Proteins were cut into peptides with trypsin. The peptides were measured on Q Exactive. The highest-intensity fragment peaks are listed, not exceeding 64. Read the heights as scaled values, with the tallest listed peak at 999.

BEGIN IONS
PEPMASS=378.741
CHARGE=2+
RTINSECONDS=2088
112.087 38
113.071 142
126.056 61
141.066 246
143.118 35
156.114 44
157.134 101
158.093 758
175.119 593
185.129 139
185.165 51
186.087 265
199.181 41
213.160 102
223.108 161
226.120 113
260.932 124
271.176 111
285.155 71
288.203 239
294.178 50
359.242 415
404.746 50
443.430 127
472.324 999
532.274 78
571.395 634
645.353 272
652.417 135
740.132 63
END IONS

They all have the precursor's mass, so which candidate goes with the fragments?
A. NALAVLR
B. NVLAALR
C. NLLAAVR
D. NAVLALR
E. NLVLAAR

D, sequence NAVLALR.

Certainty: secure
Ion assignments: Imm-R-17 112.087 | internal-LA-28 157.134 | a2 158.093 | y1 175.119 | internal-LA 185.129 | internal-VL-28 185.165 | b2 186.087 | internal-VL 213.160 | y2-17 271.176 | b3 285.155 | y2 288.203 | y3 359.242 | y4 472.324 | y5 571.395